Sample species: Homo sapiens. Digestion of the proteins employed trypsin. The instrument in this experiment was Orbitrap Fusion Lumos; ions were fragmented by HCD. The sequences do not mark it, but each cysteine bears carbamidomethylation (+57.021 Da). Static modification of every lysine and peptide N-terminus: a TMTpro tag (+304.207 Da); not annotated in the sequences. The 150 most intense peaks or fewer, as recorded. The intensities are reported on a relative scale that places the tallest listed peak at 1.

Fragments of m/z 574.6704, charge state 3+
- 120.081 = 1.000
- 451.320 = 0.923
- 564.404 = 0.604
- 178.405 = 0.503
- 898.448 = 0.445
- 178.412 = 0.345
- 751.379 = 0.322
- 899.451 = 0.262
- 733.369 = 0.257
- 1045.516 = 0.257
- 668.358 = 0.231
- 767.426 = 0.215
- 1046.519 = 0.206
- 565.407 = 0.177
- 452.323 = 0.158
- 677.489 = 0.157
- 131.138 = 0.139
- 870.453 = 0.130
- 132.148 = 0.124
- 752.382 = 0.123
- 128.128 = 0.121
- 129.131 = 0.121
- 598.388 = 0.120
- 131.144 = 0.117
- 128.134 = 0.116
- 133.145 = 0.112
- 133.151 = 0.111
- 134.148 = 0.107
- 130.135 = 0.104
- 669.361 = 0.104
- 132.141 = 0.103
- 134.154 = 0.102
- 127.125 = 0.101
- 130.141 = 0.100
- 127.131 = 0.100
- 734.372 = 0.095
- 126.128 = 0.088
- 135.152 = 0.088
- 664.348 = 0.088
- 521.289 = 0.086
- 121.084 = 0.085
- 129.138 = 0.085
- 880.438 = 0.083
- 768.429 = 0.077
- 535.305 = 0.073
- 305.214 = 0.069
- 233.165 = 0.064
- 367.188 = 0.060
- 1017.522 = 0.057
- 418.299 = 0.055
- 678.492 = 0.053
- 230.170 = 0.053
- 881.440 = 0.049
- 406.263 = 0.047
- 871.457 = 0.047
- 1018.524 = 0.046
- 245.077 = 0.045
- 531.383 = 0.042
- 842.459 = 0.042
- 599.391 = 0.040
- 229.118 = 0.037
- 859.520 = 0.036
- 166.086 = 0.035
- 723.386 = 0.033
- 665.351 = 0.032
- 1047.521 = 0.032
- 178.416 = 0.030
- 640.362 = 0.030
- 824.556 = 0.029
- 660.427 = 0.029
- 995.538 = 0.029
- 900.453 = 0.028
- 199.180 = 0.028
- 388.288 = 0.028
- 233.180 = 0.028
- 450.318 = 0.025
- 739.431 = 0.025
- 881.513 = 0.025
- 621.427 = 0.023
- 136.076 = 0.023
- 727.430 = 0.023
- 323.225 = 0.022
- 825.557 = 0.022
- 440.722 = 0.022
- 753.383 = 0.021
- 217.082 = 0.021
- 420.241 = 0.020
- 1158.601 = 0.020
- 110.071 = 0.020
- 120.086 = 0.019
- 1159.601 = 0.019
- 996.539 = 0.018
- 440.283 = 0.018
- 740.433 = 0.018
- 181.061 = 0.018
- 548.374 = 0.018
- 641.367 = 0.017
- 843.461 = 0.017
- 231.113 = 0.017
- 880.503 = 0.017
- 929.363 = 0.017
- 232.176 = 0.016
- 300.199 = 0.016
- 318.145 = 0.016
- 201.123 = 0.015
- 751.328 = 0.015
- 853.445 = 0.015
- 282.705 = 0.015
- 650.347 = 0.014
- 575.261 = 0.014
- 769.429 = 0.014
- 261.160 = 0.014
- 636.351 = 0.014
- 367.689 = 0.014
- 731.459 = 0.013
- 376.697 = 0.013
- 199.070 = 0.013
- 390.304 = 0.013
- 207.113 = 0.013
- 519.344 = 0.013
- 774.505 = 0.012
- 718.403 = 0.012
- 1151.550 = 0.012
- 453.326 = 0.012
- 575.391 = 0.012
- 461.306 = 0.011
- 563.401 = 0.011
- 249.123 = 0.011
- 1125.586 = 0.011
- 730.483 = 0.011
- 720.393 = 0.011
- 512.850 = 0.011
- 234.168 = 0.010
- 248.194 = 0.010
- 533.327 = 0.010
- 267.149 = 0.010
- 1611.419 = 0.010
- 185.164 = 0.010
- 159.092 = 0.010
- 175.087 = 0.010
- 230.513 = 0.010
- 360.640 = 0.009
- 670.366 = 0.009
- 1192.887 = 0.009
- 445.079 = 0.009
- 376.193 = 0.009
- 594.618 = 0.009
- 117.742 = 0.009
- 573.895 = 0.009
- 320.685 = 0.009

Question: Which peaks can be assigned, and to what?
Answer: 451.320 y1 +K | 564.404 y2 +L | 282.705 y2^2 | 677.489 y3 +I | 824.556 y4 +F | 406.263 b1 +T | 535.305 b2 +E | 664.348 b3 +E | 751.379 b4 +S | 898.448 b5 +F | 1045.516 b6 +F | 1158.601 b7 +I | 733.369 b4-H2O | 880.438 b5-H2O | 636.351 a3 | 723.386 a4 | 870.453 a5 | 1017.522 a6 | 199.070 ES-H2O internal | 217.082 ES internal | 233.165 FI-CO internal | 261.160 FI internal | 120.081 Imm-F | 305.214 intact tag | 126.128 reporter ion | 127.125 reporter ion | 127.131 reporter ion | 128.128 reporter ion | 128.134 reporter ion | 129.131 reporter ion | 129.138 reporter ion | 130.135 reporter ion | 130.141 reporter ion | 131.138 reporter ion | 131.144 reporter ion | 132.141 reporter ion | 132.148 reporter ion | 133.145 reporter ion | 133.151 reporter ion | 134.148 reporter ion | 134.154 reporter ion | 135.152 reporter ion | 121.084 Imm-F iso1 | 234.168 FI-CO internal iso1 | 452.323 y1 iso1 | 453.326 y1 iso2 | 565.407 y2 iso1 | 665.351 b3 iso1 | 678.492 y3 iso1 | 734.372 b4-H2O iso1 | 752.382 b4 iso1 | 753.383 b4 iso2 | 825.557 y4 iso1 | 871.457 a5 iso1 | 881.440 b5-H2O iso1 | 899.451 b5 iso1 | 900.453 b5 iso2 | 1018.524 a6 iso1 | 1046.519 b6 iso1 | 1047.521 b6 iso2 | 1159.601 b7 iso1

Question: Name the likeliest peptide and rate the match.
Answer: TEESFFILK
Assignment confidence: 0.99

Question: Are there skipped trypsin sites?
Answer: The peptide contains none.

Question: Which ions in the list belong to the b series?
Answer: b1, b2, b3, b4, b5, b6 and b7.